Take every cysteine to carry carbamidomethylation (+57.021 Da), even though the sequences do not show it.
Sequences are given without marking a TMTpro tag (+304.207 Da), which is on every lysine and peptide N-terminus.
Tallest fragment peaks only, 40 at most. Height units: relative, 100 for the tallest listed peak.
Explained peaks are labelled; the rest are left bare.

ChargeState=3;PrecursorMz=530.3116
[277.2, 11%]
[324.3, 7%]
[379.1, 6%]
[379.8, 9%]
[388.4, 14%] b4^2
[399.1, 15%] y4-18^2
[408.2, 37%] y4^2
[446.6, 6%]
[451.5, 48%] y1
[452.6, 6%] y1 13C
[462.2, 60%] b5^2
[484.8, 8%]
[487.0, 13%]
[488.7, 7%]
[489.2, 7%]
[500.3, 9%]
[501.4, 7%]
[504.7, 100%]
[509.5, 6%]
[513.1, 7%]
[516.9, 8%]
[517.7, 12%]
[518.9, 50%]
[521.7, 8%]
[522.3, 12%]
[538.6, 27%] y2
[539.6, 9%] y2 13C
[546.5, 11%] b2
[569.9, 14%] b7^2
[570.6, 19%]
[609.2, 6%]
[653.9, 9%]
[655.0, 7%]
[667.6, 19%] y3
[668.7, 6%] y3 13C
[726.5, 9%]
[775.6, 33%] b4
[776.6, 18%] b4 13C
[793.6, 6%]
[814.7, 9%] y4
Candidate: IQTQFESK (confident, 98%)
Calculated monoisotopic mass: 1587.9118 Da
Intensity explained: 48%
Organism: Mus musculus
Precursor neutral mass: 1587.913 Da
Specificity: one end was not made by the enzyme
Residues whose order the peaks leave open: I1-Q2, T3-Q4

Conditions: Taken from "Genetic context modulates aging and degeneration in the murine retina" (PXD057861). Sample organism: Mus musculus. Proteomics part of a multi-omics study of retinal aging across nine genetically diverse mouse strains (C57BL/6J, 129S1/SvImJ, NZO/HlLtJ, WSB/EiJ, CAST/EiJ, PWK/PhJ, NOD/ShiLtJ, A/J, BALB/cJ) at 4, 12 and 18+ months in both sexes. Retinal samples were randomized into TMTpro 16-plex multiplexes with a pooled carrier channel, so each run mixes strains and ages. Sample conditions: material: retina; mixed conditions: nine mouse strains at 4, 12 and 18 months, both sexes, plus pooled carrier channel. Peptides were generated by digestion with trypsin. Tandem mass spectra were obtained on Orbitrap Eclipse by means of CID fragmentation. Low-resolution MS/MS; allow 0.5 m/z on fragment masses.